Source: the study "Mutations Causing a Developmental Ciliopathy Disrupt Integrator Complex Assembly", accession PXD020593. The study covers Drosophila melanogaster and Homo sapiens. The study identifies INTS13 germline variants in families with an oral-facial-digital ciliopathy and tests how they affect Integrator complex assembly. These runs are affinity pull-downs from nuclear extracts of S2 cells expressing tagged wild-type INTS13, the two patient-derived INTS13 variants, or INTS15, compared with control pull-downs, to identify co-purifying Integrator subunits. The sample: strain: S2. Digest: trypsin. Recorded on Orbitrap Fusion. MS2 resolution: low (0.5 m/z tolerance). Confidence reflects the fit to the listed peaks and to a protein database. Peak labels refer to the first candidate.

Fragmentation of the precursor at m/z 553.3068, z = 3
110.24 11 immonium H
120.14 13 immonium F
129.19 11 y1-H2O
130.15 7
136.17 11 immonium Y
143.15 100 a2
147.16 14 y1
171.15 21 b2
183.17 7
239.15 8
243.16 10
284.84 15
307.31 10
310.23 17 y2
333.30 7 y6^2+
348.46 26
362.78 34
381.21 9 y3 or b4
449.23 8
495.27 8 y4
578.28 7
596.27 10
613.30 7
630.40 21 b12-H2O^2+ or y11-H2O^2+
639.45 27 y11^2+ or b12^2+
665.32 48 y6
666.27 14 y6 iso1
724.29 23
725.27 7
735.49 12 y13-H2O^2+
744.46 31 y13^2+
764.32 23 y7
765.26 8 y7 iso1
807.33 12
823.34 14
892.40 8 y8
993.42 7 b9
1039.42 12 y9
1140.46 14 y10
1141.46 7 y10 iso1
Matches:
1) GLPLHTFQVLGNAYK (99%)
Elemental formula: C78H120N20O20 | Calculated monoisotopic mass: 1656.8988 Da | Cleavages seen: 9 of 14 | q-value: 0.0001 | Source protein: Bifunctional lysine-specific demethylase and histidyl-hydroxylase NO66 (NO66, Q7K4H4) | Location: 464-478 | Taxon: Drosophila melanogaster | Precursor neutral mass: 1656.899 Da